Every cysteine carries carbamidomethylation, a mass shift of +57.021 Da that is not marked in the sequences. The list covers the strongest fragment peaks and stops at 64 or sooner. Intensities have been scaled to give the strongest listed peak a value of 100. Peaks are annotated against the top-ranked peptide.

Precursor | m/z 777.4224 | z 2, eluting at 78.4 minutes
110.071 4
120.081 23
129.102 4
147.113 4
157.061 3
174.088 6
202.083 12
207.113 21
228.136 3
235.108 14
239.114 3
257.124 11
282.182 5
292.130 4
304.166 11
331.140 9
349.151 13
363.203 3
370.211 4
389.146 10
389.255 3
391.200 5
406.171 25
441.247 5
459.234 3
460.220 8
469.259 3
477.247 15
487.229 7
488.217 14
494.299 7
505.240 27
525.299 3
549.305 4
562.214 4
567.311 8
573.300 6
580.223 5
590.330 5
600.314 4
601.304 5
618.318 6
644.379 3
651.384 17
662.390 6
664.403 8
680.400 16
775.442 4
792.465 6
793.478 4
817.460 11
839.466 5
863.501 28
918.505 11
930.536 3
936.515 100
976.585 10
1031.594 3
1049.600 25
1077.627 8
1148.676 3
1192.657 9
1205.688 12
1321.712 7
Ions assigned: 257.124 [y2 +HT] | 370.211 [y3 +I] | 441.247 [y4 +A] | 651.384 [y6 +PL] | 839.466 [y8 +ST] | 936.515 [y9 +P] | 1049.600 [y10 +I] | 525.299 [y10^2] | 1148.676 [y11 +V] | 1205.688 [y12 +G] | 202.083 [b2 +NS] | 349.151 [b3 +F] | 406.171 [b4 +G] | 505.240 [b5 +V] | 618.318 [b6 +I] | 239.114 [y2-18] | 918.505 [y9-18] | 1031.594 [y10-18] | 331.140 [b3-18] | 389.146 [b4-17] | 487.229 [b5-18] | 488.217 [b5-17] | 600.314 [b6-18] | 601.304 [b6-17] | 174.088 [a2] | 477.247 [a5] | 590.330 [a6] | 207.113 [int SF-28] | 235.108 [int SF] | 282.182 [int PLA] | 292.130 [int SFG] | 304.166 [int FGV] | 391.200 [int SFGV] | 567.311 [int PSTPLA] | 110.071 [H immonium] | 120.081 [F immonium]
First choice: NSFGVIPSTPLAIHT
Confidence: 99%
Calculated monoisotopic mass: 1552.8249 Da
Precursor error: +3.4 ppm
Backbone bonds with an ion: 10 of 14
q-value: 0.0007
Organism: Mus musculus
Neutral mass: 1552.830 Da

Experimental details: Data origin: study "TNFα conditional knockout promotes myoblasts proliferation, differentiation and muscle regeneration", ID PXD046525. Biological source: Mus musculus. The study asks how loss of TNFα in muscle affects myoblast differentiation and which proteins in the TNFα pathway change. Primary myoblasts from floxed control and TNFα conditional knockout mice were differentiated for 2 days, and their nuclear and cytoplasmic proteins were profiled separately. Experimental condition: material: primary myoblasts; genotype: floxed control (Tnf flox); time: 2 days differentiation; extract: nuclear protein fraction. Digestion enzyme: trypsin. MS instrument: Orbitrap Exploris 480 | fragmentation: HCD.